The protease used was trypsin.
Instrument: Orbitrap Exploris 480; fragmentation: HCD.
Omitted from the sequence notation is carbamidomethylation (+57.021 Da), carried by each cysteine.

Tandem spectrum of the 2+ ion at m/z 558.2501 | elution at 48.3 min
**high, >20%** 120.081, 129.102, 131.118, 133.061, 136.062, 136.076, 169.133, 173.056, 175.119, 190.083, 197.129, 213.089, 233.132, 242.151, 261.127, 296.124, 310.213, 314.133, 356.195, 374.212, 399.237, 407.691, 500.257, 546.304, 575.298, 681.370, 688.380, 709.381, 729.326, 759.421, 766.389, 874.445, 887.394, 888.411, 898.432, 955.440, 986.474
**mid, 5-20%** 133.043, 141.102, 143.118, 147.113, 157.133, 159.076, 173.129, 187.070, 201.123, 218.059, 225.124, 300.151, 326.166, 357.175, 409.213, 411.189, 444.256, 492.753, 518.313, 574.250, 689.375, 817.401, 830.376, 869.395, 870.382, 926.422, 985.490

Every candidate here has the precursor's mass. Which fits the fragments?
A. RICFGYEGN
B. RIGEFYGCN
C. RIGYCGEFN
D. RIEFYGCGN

Candidate D.

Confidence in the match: 99%
Peak annotations: 120.081 (Imm-F) | 133.043 (Imm-C(cam)) | 133.061 (y1) | 136.076 (Imm-Y) | 173.056 (y2-NH3) | 190.083 (y2) | 399.237 (b3) | 518.313 (a4) | 546.304 (b4) | 766.389 (b6) | 898.432 (a7) | 926.422 (b7)